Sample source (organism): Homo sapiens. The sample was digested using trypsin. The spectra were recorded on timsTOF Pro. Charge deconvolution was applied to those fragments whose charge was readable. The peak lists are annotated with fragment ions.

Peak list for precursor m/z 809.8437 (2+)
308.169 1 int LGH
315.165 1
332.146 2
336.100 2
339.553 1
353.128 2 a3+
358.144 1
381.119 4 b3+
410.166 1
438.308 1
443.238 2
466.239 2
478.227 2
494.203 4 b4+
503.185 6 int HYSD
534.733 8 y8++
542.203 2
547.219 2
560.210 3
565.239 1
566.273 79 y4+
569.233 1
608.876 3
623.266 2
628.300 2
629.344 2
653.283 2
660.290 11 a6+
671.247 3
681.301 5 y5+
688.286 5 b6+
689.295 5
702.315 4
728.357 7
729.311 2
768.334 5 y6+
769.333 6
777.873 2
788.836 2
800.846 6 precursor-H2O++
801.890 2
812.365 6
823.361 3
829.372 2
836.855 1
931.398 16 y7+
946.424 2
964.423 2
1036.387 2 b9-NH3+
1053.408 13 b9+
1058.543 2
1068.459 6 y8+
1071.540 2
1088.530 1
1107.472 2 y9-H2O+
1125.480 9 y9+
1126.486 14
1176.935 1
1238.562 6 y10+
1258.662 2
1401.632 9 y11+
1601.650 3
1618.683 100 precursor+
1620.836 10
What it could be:
#1 CNYLGHYSDPMYR: 99%
PTMs: none | Protein's organism: Homo sapiens | Precursor neutral mass: 1617.673 Da | Order taken from the database: C1-N2, P10-R13